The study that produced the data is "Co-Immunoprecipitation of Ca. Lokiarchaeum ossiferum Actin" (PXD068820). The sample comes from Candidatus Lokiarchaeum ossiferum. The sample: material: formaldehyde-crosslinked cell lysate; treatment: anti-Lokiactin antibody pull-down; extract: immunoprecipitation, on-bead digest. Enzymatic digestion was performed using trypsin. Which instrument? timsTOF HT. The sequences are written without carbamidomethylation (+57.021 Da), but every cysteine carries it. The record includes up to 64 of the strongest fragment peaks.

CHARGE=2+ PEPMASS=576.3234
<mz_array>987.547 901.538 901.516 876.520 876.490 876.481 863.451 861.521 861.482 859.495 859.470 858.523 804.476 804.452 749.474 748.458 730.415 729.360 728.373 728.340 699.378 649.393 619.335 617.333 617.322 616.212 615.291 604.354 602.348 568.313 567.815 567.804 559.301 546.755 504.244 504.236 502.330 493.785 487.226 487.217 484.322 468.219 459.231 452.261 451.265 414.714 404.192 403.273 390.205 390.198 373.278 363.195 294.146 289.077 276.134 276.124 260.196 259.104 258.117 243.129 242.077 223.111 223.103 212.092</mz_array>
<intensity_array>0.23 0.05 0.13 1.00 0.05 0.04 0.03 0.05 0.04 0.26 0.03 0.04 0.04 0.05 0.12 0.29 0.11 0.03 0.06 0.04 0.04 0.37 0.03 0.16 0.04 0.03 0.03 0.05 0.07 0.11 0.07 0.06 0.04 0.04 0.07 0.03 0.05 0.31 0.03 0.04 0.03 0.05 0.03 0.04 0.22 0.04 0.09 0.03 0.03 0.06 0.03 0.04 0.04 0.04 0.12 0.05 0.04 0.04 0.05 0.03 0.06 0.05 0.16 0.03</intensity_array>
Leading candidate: FQQVFELLK (prob. 99%)
Theoretical neutral mass: 1150.6386 Da
Error: -5.6 ppm
Explained intensity: 47%
Bonds covered: 6 of 8
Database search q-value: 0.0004
From protein: Gelsolin-like domain-containing protein (NEF87_003151, A0ABY6HTX3)
Protein positions: 277-285
Organism: Candidatus Lokiarchaeum
Order not fixed by the main ion series: F1-Q2, L8-K9
Peak identities: y7 876.52, y5 649.39, y8-H2O++ 493.79, y6 748.46, y7-NH3 859.50, b2 276.13, b3 404.19, int(QVFE) 504.24, prec-NH3++ 567.82, y4 502.33, y2 260.20, b2-NH3 259.10, y3 373.28